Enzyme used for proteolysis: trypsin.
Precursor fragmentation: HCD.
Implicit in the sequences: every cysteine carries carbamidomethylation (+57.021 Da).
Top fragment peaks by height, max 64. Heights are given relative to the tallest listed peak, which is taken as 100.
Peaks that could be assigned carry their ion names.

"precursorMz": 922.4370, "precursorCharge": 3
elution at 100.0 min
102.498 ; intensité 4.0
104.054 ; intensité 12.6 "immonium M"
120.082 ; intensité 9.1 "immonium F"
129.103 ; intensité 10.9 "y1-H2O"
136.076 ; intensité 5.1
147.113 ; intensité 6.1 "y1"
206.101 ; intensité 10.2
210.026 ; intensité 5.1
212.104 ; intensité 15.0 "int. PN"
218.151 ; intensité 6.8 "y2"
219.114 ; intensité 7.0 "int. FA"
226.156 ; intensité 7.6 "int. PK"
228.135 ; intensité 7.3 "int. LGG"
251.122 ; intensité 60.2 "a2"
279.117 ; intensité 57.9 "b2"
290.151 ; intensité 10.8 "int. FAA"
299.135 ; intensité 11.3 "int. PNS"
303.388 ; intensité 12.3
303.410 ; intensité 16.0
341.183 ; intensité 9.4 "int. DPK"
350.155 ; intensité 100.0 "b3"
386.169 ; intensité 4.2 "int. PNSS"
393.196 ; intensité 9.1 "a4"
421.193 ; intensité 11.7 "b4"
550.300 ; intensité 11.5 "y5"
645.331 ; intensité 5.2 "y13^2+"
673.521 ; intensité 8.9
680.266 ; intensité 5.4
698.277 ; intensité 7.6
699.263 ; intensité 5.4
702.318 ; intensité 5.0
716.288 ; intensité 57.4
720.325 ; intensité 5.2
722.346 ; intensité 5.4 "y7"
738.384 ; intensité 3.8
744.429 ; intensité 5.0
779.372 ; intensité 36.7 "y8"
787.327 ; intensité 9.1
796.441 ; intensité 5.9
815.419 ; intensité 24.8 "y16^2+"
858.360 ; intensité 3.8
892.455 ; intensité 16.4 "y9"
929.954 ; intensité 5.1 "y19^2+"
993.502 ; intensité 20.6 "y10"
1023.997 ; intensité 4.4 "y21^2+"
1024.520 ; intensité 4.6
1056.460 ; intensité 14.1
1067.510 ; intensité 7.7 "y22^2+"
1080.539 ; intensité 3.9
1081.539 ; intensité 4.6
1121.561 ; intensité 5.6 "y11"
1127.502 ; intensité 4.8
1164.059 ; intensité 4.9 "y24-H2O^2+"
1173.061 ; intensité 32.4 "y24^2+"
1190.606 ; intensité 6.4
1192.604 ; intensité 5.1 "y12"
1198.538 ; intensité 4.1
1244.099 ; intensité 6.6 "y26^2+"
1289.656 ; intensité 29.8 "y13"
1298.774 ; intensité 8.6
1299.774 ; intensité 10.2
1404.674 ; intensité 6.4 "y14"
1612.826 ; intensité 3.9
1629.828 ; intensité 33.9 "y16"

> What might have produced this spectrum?
MFAAPNSSTGGDPKDPAQTLGGDFNAAK
Probability: 0.99

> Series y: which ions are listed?
y1, y2, y5, y7, y8, y9, y10, y11, y12, y13, y14, y16, y19, y21, y22, y24 and y26.

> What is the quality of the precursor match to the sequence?
The theoretical value, m/z 922.4327, yields a relative error of +4.7 ppm.

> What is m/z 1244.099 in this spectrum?
The ion observed at m/z 1244.099 is y26^2+. It represents the last 26 residues (AAPNSSTGGDPKDPAQTLGGDFNAAK), charge 2+.